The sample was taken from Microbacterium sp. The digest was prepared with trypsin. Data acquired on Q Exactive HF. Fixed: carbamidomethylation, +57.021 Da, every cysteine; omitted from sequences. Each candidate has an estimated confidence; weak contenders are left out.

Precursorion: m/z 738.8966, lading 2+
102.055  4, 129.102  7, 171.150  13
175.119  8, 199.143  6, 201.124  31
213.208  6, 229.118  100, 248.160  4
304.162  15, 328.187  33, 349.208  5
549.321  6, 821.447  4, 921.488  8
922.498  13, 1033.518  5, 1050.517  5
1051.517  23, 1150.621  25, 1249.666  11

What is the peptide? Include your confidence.
VEVVETDGVTVTTK
ID confidence: probable

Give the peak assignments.
- E immonium, 102.055
- y_1-18, 129.102
- int VV-28, 171.150
- int VV, 199.143
- a_2, 201.124
- b_2, 229.118
- y_2, 248.160
- b_3, 328.187
- y_3, 349.208
- y_5, 549.321
- y_9, 921.488
- y_10, 1050.517

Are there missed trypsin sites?
None were missed.

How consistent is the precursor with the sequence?
Calculated m/z: 738.8932; error: +4.6 ppm.